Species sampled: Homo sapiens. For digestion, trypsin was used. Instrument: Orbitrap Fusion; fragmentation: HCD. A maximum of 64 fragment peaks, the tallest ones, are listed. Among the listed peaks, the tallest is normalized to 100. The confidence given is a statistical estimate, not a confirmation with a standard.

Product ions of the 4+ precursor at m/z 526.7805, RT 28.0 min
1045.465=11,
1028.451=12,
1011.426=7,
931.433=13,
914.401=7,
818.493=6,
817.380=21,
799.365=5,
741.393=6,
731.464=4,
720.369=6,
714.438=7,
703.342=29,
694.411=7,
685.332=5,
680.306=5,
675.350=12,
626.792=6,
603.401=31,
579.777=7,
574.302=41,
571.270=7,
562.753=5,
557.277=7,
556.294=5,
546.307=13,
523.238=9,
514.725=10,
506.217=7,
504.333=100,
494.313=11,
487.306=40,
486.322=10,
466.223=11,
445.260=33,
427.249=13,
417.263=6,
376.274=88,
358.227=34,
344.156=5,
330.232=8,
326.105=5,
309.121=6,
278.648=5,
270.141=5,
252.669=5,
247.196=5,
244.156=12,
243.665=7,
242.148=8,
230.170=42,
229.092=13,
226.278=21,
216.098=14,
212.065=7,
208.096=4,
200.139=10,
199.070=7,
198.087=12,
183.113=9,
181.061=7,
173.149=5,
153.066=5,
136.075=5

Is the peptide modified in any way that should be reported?
Yes, specifically a TMT 6/10/11-plex tag on the N-terminus and a TMT 6/10/11-plex tag on K14.

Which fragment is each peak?
376.27 (y1) | 504.33 (y2) | 252.67 (y2++) | 603.40 (y3) | 731.46 (y4) | 818.49 (y5) | 358.23 (b1) | 445.26 (b2) | 574.30 (b3) | 703.34 (b4) | 817.38 (b5) | 931.43 (b6) | 1045.47 (b7) | 486.32 (y2-H2O) | 487.31 (y2-NH3) | 244.16 (y2-NH3++) | 714.44 (y4-NH3) | 427.25 (b2-H2O) | 556.29 (b3-H2O) | 557.28 (b3-NH3) | 685.33 (b4-H2O) | 799.37 (b5-H2O) | 914.40 (b6-NH3) | 1028.45 (b7-NH3) | 330.23 (a1) | 417.26 (a2) | 546.31 (a3) | 675.35 (a4) | 198.09 (internal-QS-H2O) | 216.10 (internal-QS) | 229.09 (internal-NN) | 242.15 (internal-LQ) | 344.16 (internal-QSQ) | 230.17 (whole tag)

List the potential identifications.
[+229.1629]-QSEENNNLQSQVQK[+229.1629]
Est. probability: 99%
Lower-ranked matches: none